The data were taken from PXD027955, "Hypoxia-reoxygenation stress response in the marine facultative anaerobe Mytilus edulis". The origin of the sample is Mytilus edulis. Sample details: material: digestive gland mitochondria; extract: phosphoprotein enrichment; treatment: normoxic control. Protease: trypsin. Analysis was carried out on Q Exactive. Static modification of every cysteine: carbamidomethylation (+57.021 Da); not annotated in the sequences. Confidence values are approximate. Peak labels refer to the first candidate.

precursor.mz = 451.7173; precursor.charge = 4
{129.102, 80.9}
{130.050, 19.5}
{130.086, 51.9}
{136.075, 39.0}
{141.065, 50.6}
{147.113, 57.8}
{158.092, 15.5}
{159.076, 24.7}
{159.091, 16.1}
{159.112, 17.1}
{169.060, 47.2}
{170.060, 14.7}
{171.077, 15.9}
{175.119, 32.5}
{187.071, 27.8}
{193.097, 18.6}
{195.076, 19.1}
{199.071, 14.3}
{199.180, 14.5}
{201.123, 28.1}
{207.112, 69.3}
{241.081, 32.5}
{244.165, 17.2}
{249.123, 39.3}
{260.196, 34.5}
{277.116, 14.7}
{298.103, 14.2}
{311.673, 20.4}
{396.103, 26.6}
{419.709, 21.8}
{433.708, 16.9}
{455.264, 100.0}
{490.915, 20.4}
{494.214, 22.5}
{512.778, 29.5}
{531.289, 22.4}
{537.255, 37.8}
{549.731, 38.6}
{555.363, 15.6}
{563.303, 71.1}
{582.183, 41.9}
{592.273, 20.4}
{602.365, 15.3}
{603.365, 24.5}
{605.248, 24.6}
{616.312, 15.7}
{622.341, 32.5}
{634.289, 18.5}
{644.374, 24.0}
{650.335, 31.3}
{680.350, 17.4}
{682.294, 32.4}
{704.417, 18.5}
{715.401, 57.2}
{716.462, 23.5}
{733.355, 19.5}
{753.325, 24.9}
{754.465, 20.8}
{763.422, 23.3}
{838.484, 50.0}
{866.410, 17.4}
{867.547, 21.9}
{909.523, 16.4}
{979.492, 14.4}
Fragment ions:
147.113: y1 +K
260.196: y2 +L
244.165: y4^2+ +NI
909.523: y7 +HRE
455.264: y7^2+
512.778: y8^2+ +D
563.303: y9^2+ +T
680.350: y11^2+ +SF
187.071: b2 +EG
129.102: y1-H2O
130.086: y1-NH3
169.060: b2-H2O
298.103: b3-H2O
159.076: a2
537.255: int HREN
Interpretation: EGEESFTDHRENILK
Reliability: secure, 99%
PTMs: none
Molecular formula: C76H118N22O29
Theoretical neutral mass: 1802.8435 Da
Matched intensity: 33%
Protein: TLN (MEDL_3170, A0A8S3PY79)
Protein's organism: Mytilus edulis